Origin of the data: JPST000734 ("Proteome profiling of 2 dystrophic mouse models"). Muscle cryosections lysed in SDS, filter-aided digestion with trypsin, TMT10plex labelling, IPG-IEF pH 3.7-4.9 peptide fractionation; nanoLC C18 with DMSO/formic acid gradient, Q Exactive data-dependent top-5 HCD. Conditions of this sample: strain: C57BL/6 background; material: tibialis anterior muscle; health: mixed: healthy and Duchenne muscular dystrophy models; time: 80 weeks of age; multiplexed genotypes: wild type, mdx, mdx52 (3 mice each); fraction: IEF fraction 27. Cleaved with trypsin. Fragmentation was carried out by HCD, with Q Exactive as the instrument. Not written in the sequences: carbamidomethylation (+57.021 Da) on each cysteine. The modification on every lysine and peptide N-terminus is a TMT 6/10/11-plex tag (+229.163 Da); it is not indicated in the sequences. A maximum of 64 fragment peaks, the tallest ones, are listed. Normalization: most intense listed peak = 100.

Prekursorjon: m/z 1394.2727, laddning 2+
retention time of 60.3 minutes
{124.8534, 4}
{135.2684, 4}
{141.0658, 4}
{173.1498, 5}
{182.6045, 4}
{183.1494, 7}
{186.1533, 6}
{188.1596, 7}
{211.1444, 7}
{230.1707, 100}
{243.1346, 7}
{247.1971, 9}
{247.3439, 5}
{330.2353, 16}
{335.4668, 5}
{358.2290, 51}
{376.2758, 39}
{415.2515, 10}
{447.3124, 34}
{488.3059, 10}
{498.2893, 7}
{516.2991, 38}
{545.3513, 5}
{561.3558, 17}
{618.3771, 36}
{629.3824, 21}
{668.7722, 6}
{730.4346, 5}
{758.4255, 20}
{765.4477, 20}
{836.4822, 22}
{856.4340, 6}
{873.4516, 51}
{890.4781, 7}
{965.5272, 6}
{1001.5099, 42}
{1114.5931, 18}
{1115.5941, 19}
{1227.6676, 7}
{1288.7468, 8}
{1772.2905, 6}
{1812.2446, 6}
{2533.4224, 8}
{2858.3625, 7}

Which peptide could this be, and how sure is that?
QGTLEDQIISANPLLEAFGNAK [99%]

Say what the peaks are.
376.2758 (y1 +K) | 447.3124 (y2 +A) | 561.3558 (y3 +N) | 618.3771 (y4 +G) | 765.4477 (y5 +F) | 836.4822 (y6 +A) | 965.5272 (y7 +E) | 1288.7468 (y10 +PLL) | 358.2290 (b1 +Q) | 415.2515 (b2 +G) | 516.2991 (b3 +T) | 629.3824 (b4 +L) | 758.4255 (b5 +E) | 873.4516 (b6 +D) | 1001.5099 (b7 +Q) | 1114.5931 (b8 +I) | 1227.6676 (b9 +I) | 498.2893 (b3-18) | 330.2353 (a1) | 488.3059 (a3) | 730.4346 (a5) | 183.1494 (int(PL-28)) | 211.1444 (int(PL)) | 243.1346 (int(LE)) | 230.1707 (intact tag) | 1115.5941 (b8 iso1)

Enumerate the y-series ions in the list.
y1, y2, y3, y4, y5, y6, y7 and y10.

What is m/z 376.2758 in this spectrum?
Peak m/z 376.2758 -> y1: the last residue (K), charge 1+.

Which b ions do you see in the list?
b1, b2, b3, b4, b5, b6, b7, b8 and b9.